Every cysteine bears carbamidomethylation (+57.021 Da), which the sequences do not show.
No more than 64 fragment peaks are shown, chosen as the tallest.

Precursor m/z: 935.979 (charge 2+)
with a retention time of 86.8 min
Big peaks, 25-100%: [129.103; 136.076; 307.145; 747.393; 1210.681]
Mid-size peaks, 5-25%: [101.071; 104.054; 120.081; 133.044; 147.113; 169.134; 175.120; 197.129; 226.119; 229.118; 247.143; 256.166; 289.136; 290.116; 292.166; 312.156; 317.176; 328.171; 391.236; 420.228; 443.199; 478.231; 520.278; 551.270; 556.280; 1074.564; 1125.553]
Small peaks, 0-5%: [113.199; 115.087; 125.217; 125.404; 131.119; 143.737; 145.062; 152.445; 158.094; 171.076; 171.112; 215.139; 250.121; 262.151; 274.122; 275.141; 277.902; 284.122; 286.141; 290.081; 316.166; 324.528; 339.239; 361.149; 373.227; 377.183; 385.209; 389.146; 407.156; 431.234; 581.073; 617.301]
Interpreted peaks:
y1 +K: 147.113
y2 +C: 307.145
y3 +I: 420.228
y4 +M: 551.270
y6 +PV: 747.393
y9 +VLD: 1074.564
b2 +YK: 292.166
b3 +V: 391.236
b4 +E: 520.278
y1-H2O: 129.103
y2-H2O: 289.136
y2-NH3: 290.116
b2-NH3: 275.141
b3-H2O: 373.227
b5-NH3: 617.301
internal-DPV: 312.156
internal-PVM: 328.171
internal-NYV: 377.183
internal-ENY-H2O: 389.146
internal-ENY: 407.156
internal-DPVM: 443.199
imm(M): 104.054
imm(C(cam)): 133.044
imm(Y): 136.076
Leading candidate: YKVENYVLDPVMICK - 99%
Modifications: only the fixed ones
Explained intensity: 63%
Bonds covered: 9 of 14
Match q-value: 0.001
Source protein: pyridoxal kinase (HMPREF9195_00543, A0AA87THB8)
Residues whose order the peaks leave open: Y1-K2, N5-Y6, V7-D9, P10-V11

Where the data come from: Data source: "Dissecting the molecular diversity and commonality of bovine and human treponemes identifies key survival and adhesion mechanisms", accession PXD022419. Sample details: organism: Treponema sp. T19; material: cell pellet. The protease here was trypsin. Recorded on Q Exactive.